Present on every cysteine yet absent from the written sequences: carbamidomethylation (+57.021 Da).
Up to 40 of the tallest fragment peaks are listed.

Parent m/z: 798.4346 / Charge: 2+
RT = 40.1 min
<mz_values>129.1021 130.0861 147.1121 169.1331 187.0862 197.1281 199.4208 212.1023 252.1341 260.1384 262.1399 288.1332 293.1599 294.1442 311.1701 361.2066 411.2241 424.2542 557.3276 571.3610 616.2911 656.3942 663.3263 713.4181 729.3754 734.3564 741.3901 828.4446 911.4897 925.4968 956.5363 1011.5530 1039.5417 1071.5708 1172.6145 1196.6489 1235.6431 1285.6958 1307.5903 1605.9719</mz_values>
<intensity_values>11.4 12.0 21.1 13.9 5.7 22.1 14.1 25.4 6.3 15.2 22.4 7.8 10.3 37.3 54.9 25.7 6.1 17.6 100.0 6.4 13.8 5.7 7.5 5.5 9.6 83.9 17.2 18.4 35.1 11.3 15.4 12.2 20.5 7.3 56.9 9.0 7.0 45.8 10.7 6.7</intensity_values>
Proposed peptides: {"NPVITDKDGVPVVDK": 0.99}
PTMs: none | Theoretical neutral mass: 1594.8566 Da | Precursor mass error: -1.2 ppm | Intensity explained: 67% | Neutral mass: 1594.855 Da | Residues whose order the peaks leave open: N1-P2, P11-V12
Fragment matches: 147.1121 is y1 | 262.1399 is y2 | 361.2066 is y3 | 557.3276 is y5 | 656.3942 is y6 | 713.4181 is y7 | 828.4446 is y8 | 956.5363 is y9 | 1071.5708 is y10 | 1172.6145 is y11 | 1285.6958 is y12 | 212.1023 is b2 | 311.1701 is b3 | 424.2542 is b4 | 1039.5417 is b10 | 129.1021 is y1-H2O | 130.0861 is y1-NH3 | 293.1599 is b3-H2O | 294.1442 is b3-NH3 | 169.1331 is int. PV-CO | 197.1281 is int. PV | 411.2241 is int. PVVD

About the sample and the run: The specimen is from Schistosoma mansoni. Recorded for this sample: material: esophageal fragment of adult worm; time: adult, 45 days after mouse infection. Digested with trypsin. What were the spectra measured on? Q Exactive HF.